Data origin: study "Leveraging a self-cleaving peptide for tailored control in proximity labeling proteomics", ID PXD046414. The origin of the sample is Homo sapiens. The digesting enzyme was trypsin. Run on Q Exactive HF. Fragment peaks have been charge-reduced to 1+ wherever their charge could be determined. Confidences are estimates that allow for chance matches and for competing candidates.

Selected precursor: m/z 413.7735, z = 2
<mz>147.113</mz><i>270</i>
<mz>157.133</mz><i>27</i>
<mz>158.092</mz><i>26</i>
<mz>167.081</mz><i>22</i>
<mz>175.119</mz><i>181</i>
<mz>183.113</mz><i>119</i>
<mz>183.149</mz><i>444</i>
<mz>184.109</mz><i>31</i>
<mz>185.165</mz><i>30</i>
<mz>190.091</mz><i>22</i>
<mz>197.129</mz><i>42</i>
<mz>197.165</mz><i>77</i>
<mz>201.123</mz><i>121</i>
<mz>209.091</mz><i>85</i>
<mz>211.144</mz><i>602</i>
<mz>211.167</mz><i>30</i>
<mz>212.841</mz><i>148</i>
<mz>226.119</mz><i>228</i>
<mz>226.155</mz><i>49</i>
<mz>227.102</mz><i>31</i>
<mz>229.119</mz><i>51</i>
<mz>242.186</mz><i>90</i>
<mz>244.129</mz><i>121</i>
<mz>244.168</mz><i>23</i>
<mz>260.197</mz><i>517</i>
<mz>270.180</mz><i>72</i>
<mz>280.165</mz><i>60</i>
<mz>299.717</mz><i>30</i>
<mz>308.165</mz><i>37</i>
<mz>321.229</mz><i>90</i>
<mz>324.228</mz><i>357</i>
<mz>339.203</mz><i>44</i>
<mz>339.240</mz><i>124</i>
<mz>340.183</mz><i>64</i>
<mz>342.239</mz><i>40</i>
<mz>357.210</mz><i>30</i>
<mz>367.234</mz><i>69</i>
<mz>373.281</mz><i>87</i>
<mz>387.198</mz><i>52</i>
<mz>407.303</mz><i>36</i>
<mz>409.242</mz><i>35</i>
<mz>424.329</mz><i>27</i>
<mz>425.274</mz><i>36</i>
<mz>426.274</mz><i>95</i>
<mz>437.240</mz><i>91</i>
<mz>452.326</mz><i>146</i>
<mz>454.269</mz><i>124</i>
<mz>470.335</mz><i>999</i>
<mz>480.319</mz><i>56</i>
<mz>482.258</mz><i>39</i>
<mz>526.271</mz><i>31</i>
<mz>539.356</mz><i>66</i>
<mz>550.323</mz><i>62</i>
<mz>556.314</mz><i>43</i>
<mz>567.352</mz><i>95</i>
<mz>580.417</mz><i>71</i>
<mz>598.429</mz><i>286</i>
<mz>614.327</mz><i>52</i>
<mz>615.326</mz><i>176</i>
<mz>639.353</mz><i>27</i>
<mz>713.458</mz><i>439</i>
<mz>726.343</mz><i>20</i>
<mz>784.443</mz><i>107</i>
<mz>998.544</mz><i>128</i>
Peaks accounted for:
m/z 147.113: y1+ +K
m/z 260.197: y2+ +L
m/z 373.281: y3+ +I
m/z 470.335: y4+ +P
m/z 598.429: y5+ +K
m/z 299.717: y5++
m/z 713.458: y6+ +D
m/z 229.119: b2+ +ID
m/z 357.210: b3+ +K
m/z 454.269: b4+ +P
m/z 567.352: b5+ +I
m/z 242.186: y2-H2O+
m/z 452.326: y4-H2O+
m/z 339.203: b3-H2O+
m/z 340.183: b3-NH3+
m/z 437.240: b4-NH3+
m/z 550.323: b5-NH3+
m/z 201.123: a2+
m/z 426.274: a4+
m/z 539.356: a5+
m/z 183.149: int. PI-CO
m/z 211.144: int. PI
m/z 226.155: int. KP
m/z 244.129: int. DK
m/z 324.228: int. PIL
m/z 339.240: int. KPI
Candidates, best first:
1. IDKPILK | 0.80
2. DIKPIIK | 0.15
Measured neutral mass: 825.532 Da